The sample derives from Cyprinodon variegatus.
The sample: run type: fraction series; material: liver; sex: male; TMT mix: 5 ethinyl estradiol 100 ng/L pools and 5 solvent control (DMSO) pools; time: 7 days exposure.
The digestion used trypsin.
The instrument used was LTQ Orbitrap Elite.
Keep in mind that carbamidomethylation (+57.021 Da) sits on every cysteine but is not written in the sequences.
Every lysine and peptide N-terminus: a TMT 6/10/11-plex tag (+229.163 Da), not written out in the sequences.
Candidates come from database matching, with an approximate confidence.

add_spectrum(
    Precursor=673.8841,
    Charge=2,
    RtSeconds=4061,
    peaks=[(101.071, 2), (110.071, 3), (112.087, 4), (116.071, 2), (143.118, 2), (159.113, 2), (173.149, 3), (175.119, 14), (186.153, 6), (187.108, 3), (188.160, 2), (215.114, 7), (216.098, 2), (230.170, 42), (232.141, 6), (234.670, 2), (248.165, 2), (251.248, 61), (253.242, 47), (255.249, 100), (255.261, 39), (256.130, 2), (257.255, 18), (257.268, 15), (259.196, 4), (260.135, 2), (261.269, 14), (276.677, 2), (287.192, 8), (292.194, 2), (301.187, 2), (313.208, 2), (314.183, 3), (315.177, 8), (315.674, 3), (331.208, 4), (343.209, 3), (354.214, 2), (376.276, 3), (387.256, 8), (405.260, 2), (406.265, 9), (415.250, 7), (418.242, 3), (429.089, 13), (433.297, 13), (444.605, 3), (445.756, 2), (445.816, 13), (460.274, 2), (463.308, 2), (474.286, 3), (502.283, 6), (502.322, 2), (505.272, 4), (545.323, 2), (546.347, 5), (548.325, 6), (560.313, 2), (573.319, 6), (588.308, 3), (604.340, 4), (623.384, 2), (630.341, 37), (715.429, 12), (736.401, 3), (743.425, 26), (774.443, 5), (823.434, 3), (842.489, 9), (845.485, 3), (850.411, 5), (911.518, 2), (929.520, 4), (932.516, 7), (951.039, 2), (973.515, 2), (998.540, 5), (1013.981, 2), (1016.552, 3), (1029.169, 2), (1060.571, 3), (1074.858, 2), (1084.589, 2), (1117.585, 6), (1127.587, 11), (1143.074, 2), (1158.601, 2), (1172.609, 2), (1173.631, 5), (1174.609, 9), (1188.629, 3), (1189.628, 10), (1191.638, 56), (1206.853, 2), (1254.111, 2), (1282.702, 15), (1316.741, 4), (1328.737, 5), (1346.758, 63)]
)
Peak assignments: [(1346.76, "prec+"), (230.17, "cleaved tag"), (630.34, "b(5)+"), (743.43, "b(6)+"), (175.12, "y(1)+"), (715.43, "a(6)+"), (842.49, "b(7)+"), (287.19, "b(1)+"), (387.26, "a(2)+"), (932.52, "y(10)+"), (215.11, "y(2)-NH3+"), (415.25, "b(2)+"), (232.14, "y(2)+"), (502.28, "b(3)+"), (573.32, "b(4)+"), (998.54, "b(9)-H2O+"), (774.44, "y(8)+"), (112.09, "R-NH3 immonium"), (259.20, "a(1)+"), (331.21, "y(3)+"), (604.34, "y(6)+"), (929.52, "b(8)+"), (505.27, "y(5)+"), (474.29, "a(3)+"), (1016.55, "b(9)+"), (1060.57, "y(11)+"), (314.18, "y(3)-NH3+"), (418.24, "y(4)+"), (845.49, "y(9)+"), (216.10, "internal-SAG"), (911.52, "b(8)-H2O+"), (545.32, "a(4)+"), (101.07, "Q immonium")]
Likeliest peptide: GQSAGIVSSVGR
Match confidence: confident, 99%
Not ruled out: -
Modified residues: only the fixed ones; Calculated monoisotopic mass: 1345.7517 Da; Precursor error: +1.5 ppm; Share of listed intensity explained: 35%; From protein: Inter-alpha-trypsin inhibitor heavy chain 3b, tandem duplicate 1 (A0A3Q2ECL5); Protein positions: 136-147; Organism: Cyprinodon variegatus